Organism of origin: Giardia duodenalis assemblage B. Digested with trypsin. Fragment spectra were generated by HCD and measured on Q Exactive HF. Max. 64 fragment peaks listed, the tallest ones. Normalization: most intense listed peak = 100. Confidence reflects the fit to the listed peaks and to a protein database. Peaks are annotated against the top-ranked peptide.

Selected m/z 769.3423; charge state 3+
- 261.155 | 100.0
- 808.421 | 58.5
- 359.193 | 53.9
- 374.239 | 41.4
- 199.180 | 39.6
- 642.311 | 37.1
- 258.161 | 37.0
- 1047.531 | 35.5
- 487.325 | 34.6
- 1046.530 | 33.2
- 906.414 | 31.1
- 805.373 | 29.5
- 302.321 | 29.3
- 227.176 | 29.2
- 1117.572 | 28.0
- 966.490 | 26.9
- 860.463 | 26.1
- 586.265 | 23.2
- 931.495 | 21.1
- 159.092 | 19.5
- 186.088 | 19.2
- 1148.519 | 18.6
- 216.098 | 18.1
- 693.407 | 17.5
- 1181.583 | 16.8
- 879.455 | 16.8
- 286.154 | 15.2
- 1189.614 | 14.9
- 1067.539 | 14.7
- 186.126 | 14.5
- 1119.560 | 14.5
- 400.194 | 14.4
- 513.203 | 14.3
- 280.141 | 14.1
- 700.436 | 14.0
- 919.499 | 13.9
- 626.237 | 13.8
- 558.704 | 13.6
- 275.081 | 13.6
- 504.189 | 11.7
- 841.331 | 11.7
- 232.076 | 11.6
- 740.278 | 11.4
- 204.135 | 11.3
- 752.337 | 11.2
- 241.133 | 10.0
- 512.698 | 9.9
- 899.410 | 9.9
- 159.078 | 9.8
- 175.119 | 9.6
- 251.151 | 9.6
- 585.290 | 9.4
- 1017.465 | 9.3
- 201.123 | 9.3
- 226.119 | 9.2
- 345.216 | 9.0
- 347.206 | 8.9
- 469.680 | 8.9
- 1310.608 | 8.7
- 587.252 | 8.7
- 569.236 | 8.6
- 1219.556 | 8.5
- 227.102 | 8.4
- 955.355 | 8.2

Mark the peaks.
y_3 (359.193), y_5 (585.290), y_6 (642.311), y_7 (805.373), y_8 (906.414), y_10 (1148.519), y_11 (1219.556), b_2 (286.154), b_3 (400.194), b_5 (586.265), y_9-NH3 (1017.465), b_5-NH3 (569.236), b_7-H2O (752.337), a_2 (258.161), immonium W (159.092)

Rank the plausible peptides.
WVNADPSESTANQTYGPEPDK [firm, 99%]
Looks chimeric with: AAHC[+57.0215]ADNTNC[+57.0215]AADAC[+57.0215]NVLIGGK (3+), giving y_2 (204.135), y_3 (261.155), b_3 (280.141), y_4 (374.239), y_5 (487.325), b_6 (626.237), y_7 (700.436), b_7 (740.278), b_8 (841.331), y_8 (860.463), y_10 (1046.530), y_11 (1117.572)